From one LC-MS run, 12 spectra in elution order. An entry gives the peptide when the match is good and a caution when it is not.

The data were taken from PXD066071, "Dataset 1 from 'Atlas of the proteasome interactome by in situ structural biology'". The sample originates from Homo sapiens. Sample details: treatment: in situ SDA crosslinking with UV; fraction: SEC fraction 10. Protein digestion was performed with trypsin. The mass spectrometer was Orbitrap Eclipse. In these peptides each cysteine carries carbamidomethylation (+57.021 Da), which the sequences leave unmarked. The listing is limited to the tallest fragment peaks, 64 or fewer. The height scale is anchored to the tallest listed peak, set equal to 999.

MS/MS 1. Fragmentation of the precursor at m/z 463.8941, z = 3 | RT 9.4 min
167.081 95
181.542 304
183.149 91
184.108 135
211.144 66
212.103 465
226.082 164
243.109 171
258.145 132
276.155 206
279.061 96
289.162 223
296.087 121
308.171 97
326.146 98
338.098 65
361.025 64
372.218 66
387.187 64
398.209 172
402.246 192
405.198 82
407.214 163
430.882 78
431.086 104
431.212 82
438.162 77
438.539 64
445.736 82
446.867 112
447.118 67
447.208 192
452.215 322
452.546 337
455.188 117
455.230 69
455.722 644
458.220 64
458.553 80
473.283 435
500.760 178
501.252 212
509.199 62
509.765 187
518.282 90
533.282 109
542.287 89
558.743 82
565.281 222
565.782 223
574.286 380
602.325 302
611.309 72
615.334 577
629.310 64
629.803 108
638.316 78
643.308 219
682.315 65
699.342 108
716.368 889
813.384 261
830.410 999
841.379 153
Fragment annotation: 226.082 b2-NH3+, 243.109 b2+, 258.145 y2-H2O+, 276.155 y2+, 308.171 y5++, 372.218 y6++, 387.187 y3-H2O+, 405.198 y3+, 445.736 y7++, 458.220 precursor-NH3+++, 458.553 precursor-NH3+++ 13C, 500.760 y8-H2O++, 501.252 y4-NH3+, 509.765 y8++, 518.282 y4+, 542.287 y9-CH4SO++, 565.281 y9-H2O++, 565.782 y9-H2O++ 13C, 574.286 y9++, 615.334 y5+, 629.310 y10-H2O++, 629.803 y10-NH3++, 638.316 y10++
Shortlist:
  NQEQM(ox)KPLEEK - 0.99
Precursor mass error: -0.1 ppm; Protein: 26S proteasome regulatory subunit 4 (PSMC1, P62191); Position in protein: 81-91; Residues whose order the peaks leave open: E10-K11

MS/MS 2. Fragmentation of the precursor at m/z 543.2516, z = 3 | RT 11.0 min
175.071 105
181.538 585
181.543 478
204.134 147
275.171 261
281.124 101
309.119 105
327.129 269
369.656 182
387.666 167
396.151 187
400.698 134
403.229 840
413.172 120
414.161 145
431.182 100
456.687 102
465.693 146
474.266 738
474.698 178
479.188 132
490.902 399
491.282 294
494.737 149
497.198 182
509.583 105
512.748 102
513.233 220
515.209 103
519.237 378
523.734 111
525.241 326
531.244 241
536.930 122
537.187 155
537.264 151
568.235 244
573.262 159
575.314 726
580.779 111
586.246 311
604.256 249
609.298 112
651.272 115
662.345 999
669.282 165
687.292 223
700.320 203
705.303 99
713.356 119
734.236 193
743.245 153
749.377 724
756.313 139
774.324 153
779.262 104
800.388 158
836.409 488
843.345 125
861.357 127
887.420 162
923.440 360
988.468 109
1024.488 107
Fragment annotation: 175.071 int(SS), 204.134 y2+, 275.171 y3+, 327.129 b4-H2O+, 403.229 y5+, 414.161 b5-H2O+, 474.266 y6+, 512.748 y12++, 515.209 b6-H2O+, 575.314 y7+, 586.246 b7-H2O+, 604.256 b7+, 662.345 y8+, 687.292 b8-H2O+, 705.303 b8+, 749.377 y9+, 774.324 b9-H2O+, 836.409 y10+, 861.357 b10-H2O+, 923.440 y11+, 1024.488 y12+
Shortlist:
  EGTGSTATSSSSTAGAAGK - 0.99
Precursor mass error: -0.2 ppm; Protein: Eukaryotic translation initiation factor 3 subunit H (EIF3H, O15372); Position in protein: 6-24; Residues whose order the peaks leave open: E1-A7, G15-A16, G18-K19

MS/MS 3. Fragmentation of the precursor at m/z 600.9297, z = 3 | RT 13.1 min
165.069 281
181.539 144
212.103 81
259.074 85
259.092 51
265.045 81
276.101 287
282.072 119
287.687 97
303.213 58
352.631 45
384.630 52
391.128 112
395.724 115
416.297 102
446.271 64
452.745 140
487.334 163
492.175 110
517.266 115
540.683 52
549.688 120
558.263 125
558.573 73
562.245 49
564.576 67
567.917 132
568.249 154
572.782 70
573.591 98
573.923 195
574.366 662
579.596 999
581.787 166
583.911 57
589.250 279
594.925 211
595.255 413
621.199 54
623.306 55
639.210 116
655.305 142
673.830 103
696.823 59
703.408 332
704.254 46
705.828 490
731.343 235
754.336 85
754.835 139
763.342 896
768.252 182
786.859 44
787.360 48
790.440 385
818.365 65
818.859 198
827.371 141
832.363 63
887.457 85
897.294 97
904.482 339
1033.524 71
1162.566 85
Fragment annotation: 212.103 b2-CH4SO+, 259.074 b2-NH3+, 259.092 int(EE), 276.101 b2+, 287.687 y5++, 303.213 y2+, 391.128 b3+, 395.724 y7++, 416.297 y3+, 452.745 y8++, 487.334 y4+, 492.175 b4+, 517.266 y9++, 572.782 y10-H2O++, 574.366 y5+, 579.596 precursor-CH4SO+++, 581.787 y10++, 594.925 precursor-H2O+++, 595.255 precursor-NH3+++, 621.199 b5-H2O+, 623.306 y11-CH4SO++, 639.210 b5+, 655.305 y11++, 673.830 y12-CH4SO++, 696.823 y12-H2O++, 703.408 y6+, 704.254 b6-CH4SO+, 705.828 y12++, 731.343 y13-CH4SO++, 754.336 y13-H2O++, 754.835 y13-NH3++, 763.342 y13++, 768.252 b6+, 790.440 y7+, 818.365 y14-H2O++, 818.859 y14-NH3++, 827.371 y14++, 887.457 y8-NH3+, 897.294 b7+, 904.482 y8+, 1033.524 y9+, 1162.566 y10+
Shortlist:
  M(ox)QDTM(ox)EENSESALRK - 0.99
Precursor mass error: +0.4 ppm; Protein: Tyrosine-protein phosphatase non-receptor type 2 (PTPN2, P17706); Position in protein: 337-351; Residues whose order the peaks leave open: R14-K15

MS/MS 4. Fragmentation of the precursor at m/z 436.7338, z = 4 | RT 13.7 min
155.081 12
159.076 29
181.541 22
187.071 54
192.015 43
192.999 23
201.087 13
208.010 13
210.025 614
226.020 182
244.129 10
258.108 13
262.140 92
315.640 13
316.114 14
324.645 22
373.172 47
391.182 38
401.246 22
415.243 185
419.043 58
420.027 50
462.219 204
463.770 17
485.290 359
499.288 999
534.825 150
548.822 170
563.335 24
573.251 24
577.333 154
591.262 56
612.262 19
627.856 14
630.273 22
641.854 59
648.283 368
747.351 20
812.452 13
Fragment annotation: 155.081 b2+, 159.076 int(GE-CO), 187.071 int(GE), 201.087 int(EA), 244.129 y2-H2O+, 258.108 int(GEA), 262.140 y2+, 315.640 y6-H2O++, 316.114 int(AED), 324.645 y6++, 373.172 y3-H2O+, 391.182 y3+, 415.243 b8++, 462.219 y4+, 463.770 b9++, 499.288 b10++, 548.822 b11++, 573.251 y5-H2O+, 577.333 b12++, 591.262 y5+, 630.273 y6-H2O+, 641.854 b13++, 648.283 y6+, 747.351 y7+, 812.452 b8-NH3+
Shortlist:
  GPPRPRPAPAVGEAEDK - 0.99
Precursor mass error: -0.2 ppm; Protein: Y-box-binding protein 3 (YBX3, P16989); Position in protein: 295-311; Residues whose order the peaks leave open: G1-P2, P3-A8, D16-K17

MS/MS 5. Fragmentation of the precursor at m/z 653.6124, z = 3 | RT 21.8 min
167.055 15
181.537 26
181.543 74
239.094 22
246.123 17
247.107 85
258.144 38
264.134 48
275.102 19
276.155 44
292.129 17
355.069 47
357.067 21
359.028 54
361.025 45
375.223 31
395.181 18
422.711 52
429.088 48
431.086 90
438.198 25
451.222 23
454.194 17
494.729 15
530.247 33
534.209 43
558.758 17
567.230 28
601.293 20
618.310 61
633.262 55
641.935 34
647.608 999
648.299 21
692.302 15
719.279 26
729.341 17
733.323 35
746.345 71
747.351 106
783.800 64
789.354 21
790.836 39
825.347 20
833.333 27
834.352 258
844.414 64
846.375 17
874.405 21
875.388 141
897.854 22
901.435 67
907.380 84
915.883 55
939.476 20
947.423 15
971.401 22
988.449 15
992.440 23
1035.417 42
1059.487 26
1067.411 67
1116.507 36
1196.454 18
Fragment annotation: 258.144 y2-H2O+, 264.134 a2+, 275.102 b2-NH3+, 276.155 y2+, 292.129 b2+, 375.223 y3+, 438.198 b7-NH3++, 454.194 y7++, 534.209 y8++, 618.310 y5+, 633.262 b5-NH3+, 647.608 precursor-H2O+++, 719.279 b11-H2O++, 729.341 y6-H2O+, 733.323 y11++, 746.345 b6-NH3+, 747.351 y6+, 783.800 b12-H2O++, 790.836 y12++, 825.347 y13-H2O++, 833.333 b13-H2O++, 834.352 y13++, 874.405 b7-H2O+, 875.388 b7-NH3+, 897.854 b14-H2O++, 907.380 y7+, 915.883 y14++, 1035.417 b8-NH3+, 1067.411 y8+, 1196.454 y9+
Shortlist:
  QYSDRLECCENEVEK - 0.99
Precursor mass error: +0.4 ppm; Protein: NEDD8 ultimate buster 1 (NUB1, Q9Y5A7); Position in protein: 44-58; Residues whose order the peaks leave open: R5-L6, N11-E12, E14-K15

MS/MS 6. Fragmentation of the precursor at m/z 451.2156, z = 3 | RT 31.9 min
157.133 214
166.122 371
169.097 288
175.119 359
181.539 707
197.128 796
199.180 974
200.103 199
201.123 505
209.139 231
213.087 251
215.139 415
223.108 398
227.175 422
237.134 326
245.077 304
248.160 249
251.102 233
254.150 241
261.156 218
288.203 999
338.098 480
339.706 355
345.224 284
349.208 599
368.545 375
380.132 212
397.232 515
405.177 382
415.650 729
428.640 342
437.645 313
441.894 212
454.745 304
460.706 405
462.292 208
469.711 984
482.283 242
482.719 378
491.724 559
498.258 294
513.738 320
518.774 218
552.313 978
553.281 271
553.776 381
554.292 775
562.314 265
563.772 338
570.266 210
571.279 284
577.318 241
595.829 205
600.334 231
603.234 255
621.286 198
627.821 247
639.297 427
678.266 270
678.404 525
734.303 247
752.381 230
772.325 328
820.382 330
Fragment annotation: none made
Shortlist: no reliable match

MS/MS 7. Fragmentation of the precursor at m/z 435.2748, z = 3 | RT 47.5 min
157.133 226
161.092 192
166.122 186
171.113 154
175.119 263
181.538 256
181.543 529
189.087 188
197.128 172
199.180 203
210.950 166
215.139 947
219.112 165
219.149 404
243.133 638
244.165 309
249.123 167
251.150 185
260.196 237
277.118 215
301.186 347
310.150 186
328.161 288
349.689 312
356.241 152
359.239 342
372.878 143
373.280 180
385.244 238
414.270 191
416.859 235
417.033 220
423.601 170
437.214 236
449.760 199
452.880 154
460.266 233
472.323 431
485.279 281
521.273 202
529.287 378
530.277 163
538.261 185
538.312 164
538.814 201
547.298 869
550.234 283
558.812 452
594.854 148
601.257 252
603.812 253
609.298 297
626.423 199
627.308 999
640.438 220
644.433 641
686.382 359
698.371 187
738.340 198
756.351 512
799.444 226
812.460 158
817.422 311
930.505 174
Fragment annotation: 260.196 y2+, 373.280 y3+, 460.266 b4+, 529.287 b5-H2O+, 547.298 b5+, 626.423 y6-H2O+, 644.433 y6+
Shortlist:
  RFVGSLGTIIIK - 0.90
Precursor mass error: +0.2 ppm; Protein: Myotubularin-related protein 9 (MTMR9, Q96QG7); Position in protein: 61-72; Residues whose order the peaks leave open: R1-G4, G7-I9, I11-K12

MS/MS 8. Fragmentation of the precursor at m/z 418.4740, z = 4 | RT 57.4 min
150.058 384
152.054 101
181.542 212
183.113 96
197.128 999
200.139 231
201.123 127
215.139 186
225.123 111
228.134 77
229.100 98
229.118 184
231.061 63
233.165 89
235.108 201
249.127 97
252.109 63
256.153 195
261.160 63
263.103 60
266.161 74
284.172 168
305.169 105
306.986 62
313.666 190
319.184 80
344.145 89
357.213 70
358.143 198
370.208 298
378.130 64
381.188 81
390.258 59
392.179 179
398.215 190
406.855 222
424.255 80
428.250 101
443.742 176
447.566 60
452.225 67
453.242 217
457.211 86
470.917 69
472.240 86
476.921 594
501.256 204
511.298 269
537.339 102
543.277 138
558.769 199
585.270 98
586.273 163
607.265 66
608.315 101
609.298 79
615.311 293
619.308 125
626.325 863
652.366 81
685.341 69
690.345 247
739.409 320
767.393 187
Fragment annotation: 200.139 int(AK), 201.123 int(LD-CO), 215.139 a2+, 225.123 b2-H2O+, 228.134 int(LN), 229.118 int(LD), 231.061 int(DD), 233.165 int(FL-CO), 235.108 int(DF-CO), 252.109 int(NH), 256.153 y4++, 261.160 int(FL), 263.103 int(DF), 266.161 y2-H2O+, 284.172 y2+, 313.666 y5++, 344.145 int(LDD), 357.213 int(KLD), 370.208 y6++, 378.130 int(DDF), 381.188 y3-NH3+, 398.215 y3+, 424.255 b4-H2O+, 428.250 int(AKLD), 443.742 y7++, 453.242 y11+++, 472.240 int(KLDD), 476.921 y12+++, 501.256 y8++, 511.298 y4+, 537.339 b5-H2O+, 558.769 y9++, 608.315 y5-H2O+, 609.298 y5-NH3+, 615.311 y10++, 626.325 y5+, 652.366 b6-H2O+, 739.409 y6+, 767.393 b7-H2O+
Shortlist:
  EIAKLDDFLDLNHK - 0.99
Precursor mass error: -0.4 ppm; Protein: Ubiquitin-like domain-containing CTD phosphatase 1 (UBLCP1, Q8WVY7); Position in protein: 293-306; Residues whose order the peaks leave open: E1-I2, H13-K14

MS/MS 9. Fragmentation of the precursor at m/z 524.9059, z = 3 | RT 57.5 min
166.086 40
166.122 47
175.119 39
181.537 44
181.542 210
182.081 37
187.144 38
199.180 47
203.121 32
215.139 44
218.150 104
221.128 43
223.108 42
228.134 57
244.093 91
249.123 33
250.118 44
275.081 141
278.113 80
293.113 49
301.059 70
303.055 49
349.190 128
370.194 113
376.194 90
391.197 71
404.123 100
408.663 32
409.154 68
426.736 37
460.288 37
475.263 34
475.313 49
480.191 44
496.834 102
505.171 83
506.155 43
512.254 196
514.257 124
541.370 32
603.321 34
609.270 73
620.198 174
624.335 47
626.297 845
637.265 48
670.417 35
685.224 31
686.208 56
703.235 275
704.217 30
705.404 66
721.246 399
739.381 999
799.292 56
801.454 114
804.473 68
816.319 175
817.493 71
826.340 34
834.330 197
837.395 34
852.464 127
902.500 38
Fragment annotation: 187.144 int(TL-CO), 215.139 int(TL), 218.150 y2+, 228.134 int(IN), 250.118 int(NY-CO), 275.081 b2+, 278.113 int(NY), 349.190 y3+, 370.194 y6++, 391.197 int(INY), 404.123 b3+, 409.154 int(NYM), 426.736 y7++, 480.191 int(NYMA), 505.171 b4+, 506.155 int(CETD), 512.254 y4+, 609.270 y5-NH3+, 620.198 b5+, 626.297 y5+, 703.235 b6-H2O+, 704.217 b6-NH3+, 721.246 b6+, 739.381 y6+, 816.319 b7-H2O+, 834.330 b7+, 852.464 y7+
Shortlist:
  NCETDTLINYMAK - 0.99
Precursor mass error: -0.1 ppm; Protein: Protein transport protein Sec24C (SEC24C, P53992); Position in protein: 841-853; Residues whose order the peaks leave open: N1-C2, A12-K13

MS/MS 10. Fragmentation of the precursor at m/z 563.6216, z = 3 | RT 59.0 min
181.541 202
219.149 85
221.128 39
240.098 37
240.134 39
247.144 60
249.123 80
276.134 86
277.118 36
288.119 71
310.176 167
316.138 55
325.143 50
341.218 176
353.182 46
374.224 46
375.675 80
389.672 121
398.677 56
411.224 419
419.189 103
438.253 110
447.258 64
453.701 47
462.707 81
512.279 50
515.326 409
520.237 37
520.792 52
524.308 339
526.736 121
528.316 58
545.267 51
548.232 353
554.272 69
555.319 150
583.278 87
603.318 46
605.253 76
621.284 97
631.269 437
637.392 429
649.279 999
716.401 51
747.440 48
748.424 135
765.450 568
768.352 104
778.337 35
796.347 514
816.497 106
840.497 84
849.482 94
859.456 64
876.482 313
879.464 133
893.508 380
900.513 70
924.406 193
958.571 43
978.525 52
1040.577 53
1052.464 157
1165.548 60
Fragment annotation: 221.128 int(TF-CO), 249.123 int(TF), 276.134 int(FQ), 310.176 y2+, 316.138 b5-H2O++, 325.143 b5++, 374.224 y6-H2O++, 389.672 b6-H2O++, 398.677 b6++, 411.224 y3+, 419.189 b3+, 438.253 y7-H2O++, 447.258 y7++, 453.701 b7-H2O++, 462.707 b7++, 512.279 y8-NH3++, 520.237 a4+, 520.792 y8++, 524.308 y4+, 526.736 b8++, 548.232 b4+, 583.278 b9++, 621.284 a5+, 631.269 b5-H2O+, 637.392 y5+, 649.279 b5+, 747.440 y6-H2O+, 748.424 y6-NH3+, 765.450 y6+, 768.352 a6+, 778.337 b6-H2O+, 796.347 b6+, 876.482 y7-NH3+, 893.508 y7+, 924.406 b7+, 1040.577 y8+, 1052.464 b8+, 1165.548 b9+
Shortlist:
  RMMETFQQLITYK - 0.99
Precursor mass error: +0.2 ppm; Protein: Ubiquitin-protein ligase E3A (UBE3A, Q05086); Position in protein: 338-350; Residues whose order the peaks leave open: R1-M3, Y12-K13

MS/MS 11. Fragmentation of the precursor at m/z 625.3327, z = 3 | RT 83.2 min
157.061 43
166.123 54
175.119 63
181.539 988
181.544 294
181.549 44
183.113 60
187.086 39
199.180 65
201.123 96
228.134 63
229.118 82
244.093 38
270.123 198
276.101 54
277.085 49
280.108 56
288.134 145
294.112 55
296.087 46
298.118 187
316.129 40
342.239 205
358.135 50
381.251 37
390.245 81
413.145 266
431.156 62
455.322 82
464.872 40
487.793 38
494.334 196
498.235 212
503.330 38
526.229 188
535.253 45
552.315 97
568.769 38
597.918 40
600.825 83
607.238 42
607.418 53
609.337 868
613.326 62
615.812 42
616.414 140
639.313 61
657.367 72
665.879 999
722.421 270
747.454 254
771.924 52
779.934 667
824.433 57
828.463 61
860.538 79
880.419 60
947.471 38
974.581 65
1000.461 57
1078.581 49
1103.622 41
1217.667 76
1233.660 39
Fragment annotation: 175.119 y1+, 183.113 int(LS-H2O), 201.123 int(LS), 228.134 int(LN), 229.118 int(DL), 244.093 int(NE), 288.134 a2+, 298.118 b2-H2O+, 316.129 b2+, 358.135 int(NEN), 390.245 y3+, 413.145 b3-H2O+, 431.156 b3+, 487.793 y8++, 503.330 y4+, 526.229 b4-H2O+, 552.315 y9++, 600.825 y10-NH3++, 609.337 y10++, 616.414 y5+, 639.313 b5-H2O+, 657.367 y11-NH3++, 665.879 y11++, 722.421 y12++, 747.454 y6+, 779.934 y13++, 860.538 y7+, 974.581 y8+, 1103.622 y9+, 1217.667 y10+
Shortlist:
  EWDLLNENIMLLSKR - 0.99
Precursor mass error: -0.3 ppm; Protein: 26S proteasome non-ATPase regulatory subunit 12 (PSMD12, O00232); Position in protein: 79-93; Residues whose order the peaks leave open: E1-W2, S13-K14

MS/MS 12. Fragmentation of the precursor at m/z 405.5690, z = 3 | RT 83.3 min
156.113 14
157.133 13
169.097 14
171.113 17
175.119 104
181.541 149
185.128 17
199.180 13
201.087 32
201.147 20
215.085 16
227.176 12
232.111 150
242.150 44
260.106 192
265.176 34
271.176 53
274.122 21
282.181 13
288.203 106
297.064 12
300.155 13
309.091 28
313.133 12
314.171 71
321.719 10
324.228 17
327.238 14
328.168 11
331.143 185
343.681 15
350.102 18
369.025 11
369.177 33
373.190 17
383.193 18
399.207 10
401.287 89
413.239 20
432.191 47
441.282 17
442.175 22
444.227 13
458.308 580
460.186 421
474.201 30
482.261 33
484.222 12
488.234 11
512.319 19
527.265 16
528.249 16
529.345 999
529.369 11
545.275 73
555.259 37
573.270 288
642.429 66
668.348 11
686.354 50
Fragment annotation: 157.133 int(IA-CO), 171.113 int(VA), 175.119 y1+, 185.128 int(IA), 199.180 int(II-CO), 201.087 int(AE), 201.147 y3++, 227.176 int(II), 232.111 a2+, 242.150 int(IAG), 260.106 b2+, 265.176 y5++, 271.176 y2-NH3+, 288.203 y2+, 300.155 int(VAE), 313.133 b3-H2O+, 314.171 int(AEI), 321.719 y6++, 331.143 b3+, 401.287 y3+, 413.239 int(VAEI), 432.191 a4+, 441.282 y4-NH3+, 442.175 b4-H2O+, 458.308 y4+, 460.186 b4+, 512.319 y5-NH3+, 529.345 y5+, 545.275 a5+, 555.259 b5-H2O+, 573.270 b5+, 642.429 y6+, 668.348 b6-H2O+, 686.354 b6+
Shortlist:
  CVAEIIAGLIR - 0.99
Precursor mass error: -0.1 ppm; Protein: Proteasome activator complex subunit 4 (PSME4, Q14997); Position in protein: 1378-1388; Residues whose order the peaks leave open: C1-V2